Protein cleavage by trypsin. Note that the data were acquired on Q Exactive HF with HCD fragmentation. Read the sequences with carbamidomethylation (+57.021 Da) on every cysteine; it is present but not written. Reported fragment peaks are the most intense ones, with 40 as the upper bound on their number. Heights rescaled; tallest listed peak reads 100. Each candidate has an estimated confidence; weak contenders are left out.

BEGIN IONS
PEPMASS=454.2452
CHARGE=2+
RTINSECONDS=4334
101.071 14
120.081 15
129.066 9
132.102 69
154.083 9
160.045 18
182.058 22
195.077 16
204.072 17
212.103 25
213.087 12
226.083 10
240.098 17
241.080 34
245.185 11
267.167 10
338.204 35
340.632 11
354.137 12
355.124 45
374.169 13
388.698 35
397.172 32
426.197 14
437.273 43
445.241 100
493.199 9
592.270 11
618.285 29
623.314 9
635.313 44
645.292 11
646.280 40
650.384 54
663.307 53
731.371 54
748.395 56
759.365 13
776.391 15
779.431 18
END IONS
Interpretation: QENYKIL
Est. probability: 45%
Close rivals: QENYKLL (45%)
I/L variants: identical fragment masses.
Peak identities for the leading candidate:
a1	101.071
y1	132.102
b2-H2O	240.098
b2-NH3	241.080
y2	245.185
b3-H2O	354.137
b3-NH3	355.124
b6++	388.698
prec-H2O++	445.241
a5	635.313
b5-H2O	645.292
b5-NH3	646.280
y5	650.384
b5	663.307
a6	748.395
b6-NH3	759.365
b6	776.391
y6	779.431